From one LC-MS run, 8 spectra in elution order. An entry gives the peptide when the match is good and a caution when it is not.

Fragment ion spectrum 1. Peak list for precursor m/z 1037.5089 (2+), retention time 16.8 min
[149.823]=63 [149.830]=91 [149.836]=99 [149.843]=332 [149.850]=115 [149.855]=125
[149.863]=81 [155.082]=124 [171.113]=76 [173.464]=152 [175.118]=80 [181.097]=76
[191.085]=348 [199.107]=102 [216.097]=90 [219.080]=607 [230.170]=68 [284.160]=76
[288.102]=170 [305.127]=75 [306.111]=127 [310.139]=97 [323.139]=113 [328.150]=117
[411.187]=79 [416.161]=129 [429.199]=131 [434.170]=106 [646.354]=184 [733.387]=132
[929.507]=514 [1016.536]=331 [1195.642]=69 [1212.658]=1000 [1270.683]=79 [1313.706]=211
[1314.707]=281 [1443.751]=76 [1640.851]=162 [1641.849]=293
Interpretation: M(+15.99)ASQPTETPVSPVSPTATTR (99%)
Assigned peaks: 1212.66: y12 | 219.08: b2 | 929.51: y9 | 191.09: a2 | 1016.54: y10 | 1641.85: y16+i | 1314.71: y13+i | 1313.71: y13 | 646.35: y6 | 288.10: b3-H2O | 1640.85: y16 | 733.39: y7 | 429.20: internal PTET | 416.16: b4-H2O | 306.11: b3 | 155.08: b2-CH4SO | 328.15: internal PTE | 434.17: b4 | 199.11: internal PT | 310.14: internal PTE-H2O | 216.10: internal SQ | 175.12: y1 | 181.10: internal PT-H2O | 284.16: internal PVS | 171.11: internal PT-CO | 1195.64: y12-NH3

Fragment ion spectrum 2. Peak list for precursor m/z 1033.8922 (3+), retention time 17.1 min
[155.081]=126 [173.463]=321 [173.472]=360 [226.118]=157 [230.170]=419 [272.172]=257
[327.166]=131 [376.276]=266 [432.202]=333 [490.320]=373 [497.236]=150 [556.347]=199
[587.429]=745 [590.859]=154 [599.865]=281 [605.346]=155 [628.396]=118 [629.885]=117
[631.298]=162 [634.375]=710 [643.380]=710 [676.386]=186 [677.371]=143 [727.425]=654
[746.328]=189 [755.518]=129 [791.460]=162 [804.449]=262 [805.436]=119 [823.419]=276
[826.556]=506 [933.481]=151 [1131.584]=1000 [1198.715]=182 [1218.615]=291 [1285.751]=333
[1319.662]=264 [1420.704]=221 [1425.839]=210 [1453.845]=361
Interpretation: (+229.16)-K(+229.16)PAAPSTSSPAPGATTSPTQQ(+0.98)ADNK(+229.16) isolated at M+1 (70%) / (+229.16)-K(+229.16)PAAPSTSSPAPGATTSPTQ(+0.98)QADNK(+229.16) isolated at M+1 (20%)
Assigned peaks (top candidate): 1131.58: y8 | 587.43: b1 | 634.38: b9-H2O²⁺ | 643.38: b9²⁺ | 727.43: b11²⁺ | 826.56: b4 | 230.17: tag ion | 490.32: y2 | 1453.85: b11 | 1285.75: b9 | 1218.62: y9 | 599.87: b8²⁺ | 823.42: y14²⁺ | 376.28: y1 | 1319.66: y10 | 1420.70: y11 | 1425.84: a11 | 556.35: b7²⁺ | 676.39: y4 | 1198.72: b8 | 226.12: internal APG | 605.35: y3 | 590.86: b8-H2O²⁺ | 933.48: y6 | 327.17: internal PTQ | 755.52: b3 | 155.08: internal PG

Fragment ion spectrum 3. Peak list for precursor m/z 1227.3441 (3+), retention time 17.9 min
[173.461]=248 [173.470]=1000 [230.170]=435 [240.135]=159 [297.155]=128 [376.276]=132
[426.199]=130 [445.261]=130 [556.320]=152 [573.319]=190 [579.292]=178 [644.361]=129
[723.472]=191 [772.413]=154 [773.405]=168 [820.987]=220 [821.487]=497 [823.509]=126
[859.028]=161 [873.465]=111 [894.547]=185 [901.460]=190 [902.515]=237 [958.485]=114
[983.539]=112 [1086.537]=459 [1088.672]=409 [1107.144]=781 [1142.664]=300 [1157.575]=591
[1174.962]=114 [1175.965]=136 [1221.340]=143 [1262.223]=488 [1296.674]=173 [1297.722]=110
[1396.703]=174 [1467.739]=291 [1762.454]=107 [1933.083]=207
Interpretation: (+229.16)-SQQAQQ(+0.98)GQAPAAAPQAEAAAEK(+229.16)PK(+229.16)EEK(+229.16) (55%) / (+229.16)-SQQAQ(+0.98)QGQAPAAAPQAEAAAEK(+229.16)PK(+229.16)EEK(+229.16) (45%)
These differ only in where the modification sits.
Assigned peaks (top candidate): 1107.14: y14²⁺ | 1157.58: b9 | 1262.22: y18²⁺ | 1086.54: b8 | 230.17: tag ion | 1088.67: y5 | 1142.66: y15²⁺ | 1467.74: b13 | 723.47: y6²⁺ | 573.32: b3 | 901.46: b6 | 894.55: y10²⁺ | 1396.70: b12 | 1296.67: b22²⁺ | 859.03: y9²⁺ | 240.14: internal APA | 772.41: b5 | 1221.34: precursor-H2O³⁺ | 376.28: y1 | 426.20: internal PQAE | 445.26: b2 | 644.36: b4 | 297.16: internal QAP | 823.51: y8²⁺ | 958.49: b7 | 873.47: a6

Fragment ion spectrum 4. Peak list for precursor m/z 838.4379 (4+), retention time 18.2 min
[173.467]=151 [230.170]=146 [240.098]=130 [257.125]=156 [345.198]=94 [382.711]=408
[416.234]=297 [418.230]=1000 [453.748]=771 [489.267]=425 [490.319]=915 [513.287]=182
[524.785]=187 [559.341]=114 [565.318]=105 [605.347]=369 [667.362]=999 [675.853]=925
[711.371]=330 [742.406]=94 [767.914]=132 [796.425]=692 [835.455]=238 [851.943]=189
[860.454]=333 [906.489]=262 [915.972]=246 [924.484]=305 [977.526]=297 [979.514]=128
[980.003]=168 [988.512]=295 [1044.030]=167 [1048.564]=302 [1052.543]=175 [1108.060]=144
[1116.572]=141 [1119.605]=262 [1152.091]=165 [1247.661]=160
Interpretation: (+229.16)-DAPPGPAAAAAQQQQQGLAPPREEHN(+0.98)GGK(+229.16) (99%)
Assigned peaks: 667.36: b5 | 675.85: y10²⁺ | 490.32: y3 | 796.43: y13²⁺ | 605.35: y4 | 860.45: y14²⁺ | 711.37: y11²⁺ | 924.48: y15²⁺ | 1048.56: b10 | 416.23: b2 | 977.53: b9 | 988.51: y16²⁺ | 1119.61: b11 | 906.49: b8 | 915.97: y15-NH3²⁺ | 835.46: b7 | 851.94: y14-NH3²⁺ | 513.29: b3 | 1052.54: y17²⁺ | 980.00: y16-NH3²⁺ | 1044.03: y17-NH3²⁺ | 1152.09: y19²⁺ | 1247.66: b12 | 257.13: internal QQ | 230.17: tag ion | 1108.06: y18-NH3²⁺ | 1116.57: y18²⁺ | 767.91: y12²⁺ | 979.51: y16-H2O²⁺ | 742.41: y5 | 345.20: b1

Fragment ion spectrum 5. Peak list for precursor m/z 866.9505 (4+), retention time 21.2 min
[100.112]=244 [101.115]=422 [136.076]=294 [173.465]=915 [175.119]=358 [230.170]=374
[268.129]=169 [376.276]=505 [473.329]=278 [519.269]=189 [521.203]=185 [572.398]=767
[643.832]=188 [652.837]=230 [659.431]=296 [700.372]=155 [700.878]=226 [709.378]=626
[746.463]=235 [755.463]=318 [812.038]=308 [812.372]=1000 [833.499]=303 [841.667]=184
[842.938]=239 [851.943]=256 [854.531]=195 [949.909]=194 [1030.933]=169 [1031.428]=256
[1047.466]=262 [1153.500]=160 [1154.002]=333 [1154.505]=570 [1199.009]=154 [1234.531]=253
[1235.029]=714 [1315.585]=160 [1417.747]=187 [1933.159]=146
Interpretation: (+229.16)-ADRDQVSTTTLPSTPTSAPDSAEASSSPVK(+229.16) isolated at M+3 (90%)
Assigned peaks: 572.40: y3 | 709.38: b11²⁺ | 376.28: y1 | 230.17: tag ion | 833.50: y6 | 659.43: y4 | 851.94: b14²⁺ | 842.94: b14-H2O²⁺ | 746.46: y5 | 652.84: b10²⁺ | 700.88: b11-H2O²⁺+i | 643.83: b10-H2O²⁺ | 1417.75: b11 | 700.37: b11-H2O²⁺

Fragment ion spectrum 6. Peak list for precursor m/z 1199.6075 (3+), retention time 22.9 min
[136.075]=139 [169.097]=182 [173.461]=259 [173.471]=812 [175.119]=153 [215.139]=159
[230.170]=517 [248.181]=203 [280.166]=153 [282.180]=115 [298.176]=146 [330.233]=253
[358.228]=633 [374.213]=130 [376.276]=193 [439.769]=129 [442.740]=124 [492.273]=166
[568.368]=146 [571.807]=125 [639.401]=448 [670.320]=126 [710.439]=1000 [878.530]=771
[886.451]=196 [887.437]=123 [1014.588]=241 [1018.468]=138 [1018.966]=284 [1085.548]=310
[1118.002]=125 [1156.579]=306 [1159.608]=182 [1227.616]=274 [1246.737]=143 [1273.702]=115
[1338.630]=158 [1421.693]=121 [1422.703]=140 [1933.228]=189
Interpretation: (+229.16)-QPLAAPAPLSAVQSPSEEGDGHAAAQQQQQAAGR isolated at M+1 (85%)
Assigned peaks: 710.44: b5 | 878.53: b7 | 358.23: b1 | 230.17: tag ion | 639.40: b4 | 1085.55: y10 | 1156.58: y11 | 1018.97: y20²⁺+i | 1227.62: y12 | 330.23: a1 | 886.45: y8 | 169.10: internal AP | 175.12: y1 | 280.17: internal PLS-H2O | 568.37: b3 | 298.18: internal PLS | 1246.74: b11 | 1422.70: y14+i | 1018.47: y20²⁺ | 374.21: y4 | 1421.69: y14 | 282.18: internal PLA

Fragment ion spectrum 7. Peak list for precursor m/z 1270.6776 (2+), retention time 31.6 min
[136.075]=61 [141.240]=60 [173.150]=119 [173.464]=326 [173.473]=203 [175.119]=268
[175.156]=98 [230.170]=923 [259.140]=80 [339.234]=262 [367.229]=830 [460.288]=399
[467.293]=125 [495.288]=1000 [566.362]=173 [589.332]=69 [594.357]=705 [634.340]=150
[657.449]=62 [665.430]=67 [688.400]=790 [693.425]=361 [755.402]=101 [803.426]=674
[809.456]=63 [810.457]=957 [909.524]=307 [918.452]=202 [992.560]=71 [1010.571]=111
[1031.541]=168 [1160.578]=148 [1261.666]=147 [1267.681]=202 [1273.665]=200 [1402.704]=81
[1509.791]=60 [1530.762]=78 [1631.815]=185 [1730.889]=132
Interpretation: (+229.16)-HQVVNVTQEIEIDDVEALTR isolated at M+3 (95%)
Assigned peaks: 495.29: b2 | 810.46: b12²⁺ | 230.17: tag ion | 367.23: b1 | 688.40: y6 | 594.36: b3 | 803.43: y7 | 460.29: y4 | 693.43: b4 | 175.12: y1 | 339.23: a1 | 918.45: y8 | 1273.67: y11 | 1631.82: y14 | 566.36: a3 | 1031.54: y9 | 1160.58: y10 | 1730.89: y15 | 467.29: a2 | 1402.70: y12 | 259.14: y2-NH3 | 1530.76: y13 | 589.33: y5 | 665.43: a4

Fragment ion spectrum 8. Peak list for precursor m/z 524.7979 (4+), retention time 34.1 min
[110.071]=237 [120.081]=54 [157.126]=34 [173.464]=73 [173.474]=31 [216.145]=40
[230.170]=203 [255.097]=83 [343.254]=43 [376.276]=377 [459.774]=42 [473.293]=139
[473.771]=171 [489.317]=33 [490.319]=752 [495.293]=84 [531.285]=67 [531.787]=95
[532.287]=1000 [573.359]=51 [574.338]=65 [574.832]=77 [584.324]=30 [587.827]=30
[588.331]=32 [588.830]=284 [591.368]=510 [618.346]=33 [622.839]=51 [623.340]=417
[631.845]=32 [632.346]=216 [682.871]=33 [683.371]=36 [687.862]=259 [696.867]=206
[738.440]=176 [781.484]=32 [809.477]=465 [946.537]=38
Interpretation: (+229.16)-LFTFAHN(+0.98)LSEITNK(+229.16) isolated at M+2 (90%)
Assigned peaks: 532.29: b7²⁺+2i | 490.32: b2 | 591.37: b3 | 809.48: b5 | 376.28: y1 | 588.83: b8²⁺+2i | 110.07: imm. H | 230.17: tag ion | 738.44: b4 | 473.77: b6²⁺ | 473.29: y2-NH3 | 531.79: b7²⁺+i | 531.29: b7²⁺ | 574.34: y3-NH3 | 120.08: imm. F | 573.36: b3-H2O | 343.25: b1 | 946.54: b6 | 588.33: b8²⁺+i | 781.48: a5 | 587.83: b8²⁺

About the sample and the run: Organism(s): Thermochaetoides thermophila. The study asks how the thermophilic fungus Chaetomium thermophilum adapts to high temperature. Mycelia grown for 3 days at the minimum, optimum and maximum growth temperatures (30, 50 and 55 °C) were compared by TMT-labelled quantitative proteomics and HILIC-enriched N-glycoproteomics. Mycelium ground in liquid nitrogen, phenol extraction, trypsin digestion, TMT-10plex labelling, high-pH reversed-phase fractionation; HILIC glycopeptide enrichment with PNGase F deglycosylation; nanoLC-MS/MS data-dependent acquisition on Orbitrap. Sample conditions: strain: CGMCC 3.17990; material: mycelium; medium: CCM medium; time: 3 days growth; temperature: 30, 50 and 55 °C mixed in one TMT set; fraction: 3. The protease here was trypsin. Setup: Q Exactive Plus, HCD.